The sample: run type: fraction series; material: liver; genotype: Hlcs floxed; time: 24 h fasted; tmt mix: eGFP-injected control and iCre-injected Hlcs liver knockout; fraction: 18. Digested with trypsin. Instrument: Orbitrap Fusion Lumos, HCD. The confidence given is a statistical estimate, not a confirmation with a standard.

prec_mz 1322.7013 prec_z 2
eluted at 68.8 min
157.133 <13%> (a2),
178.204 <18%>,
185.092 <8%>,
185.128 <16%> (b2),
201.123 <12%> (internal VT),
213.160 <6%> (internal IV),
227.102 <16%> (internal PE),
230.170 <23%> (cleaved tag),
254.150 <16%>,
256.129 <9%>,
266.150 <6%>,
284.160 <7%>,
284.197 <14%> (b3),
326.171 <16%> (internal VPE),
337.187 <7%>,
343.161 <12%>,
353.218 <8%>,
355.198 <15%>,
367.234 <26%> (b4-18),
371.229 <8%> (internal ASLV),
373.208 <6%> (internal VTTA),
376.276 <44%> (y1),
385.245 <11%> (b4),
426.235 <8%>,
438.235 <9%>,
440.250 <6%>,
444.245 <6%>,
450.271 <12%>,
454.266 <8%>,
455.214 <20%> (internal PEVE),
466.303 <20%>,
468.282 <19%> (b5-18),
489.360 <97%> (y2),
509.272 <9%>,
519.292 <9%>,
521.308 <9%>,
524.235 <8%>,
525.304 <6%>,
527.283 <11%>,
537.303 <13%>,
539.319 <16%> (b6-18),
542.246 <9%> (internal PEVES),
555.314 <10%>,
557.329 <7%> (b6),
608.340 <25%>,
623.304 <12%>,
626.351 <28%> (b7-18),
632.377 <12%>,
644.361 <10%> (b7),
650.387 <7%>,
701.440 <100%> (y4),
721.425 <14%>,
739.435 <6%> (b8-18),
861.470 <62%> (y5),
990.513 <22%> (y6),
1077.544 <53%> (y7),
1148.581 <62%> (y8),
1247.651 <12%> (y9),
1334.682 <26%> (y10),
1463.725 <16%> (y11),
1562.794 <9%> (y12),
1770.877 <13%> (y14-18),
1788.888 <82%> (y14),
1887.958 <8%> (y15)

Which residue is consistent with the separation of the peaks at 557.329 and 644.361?
A gap of 87.032 fits serine (S), residue mass 87.032.

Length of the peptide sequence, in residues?
Number of residues: 23.

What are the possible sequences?
AIVTTASLVPEVESVASEC[Carbamidomethyl]PDLK[TMT6plex]
ID confidence: 0.99

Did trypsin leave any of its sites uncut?
None were missed.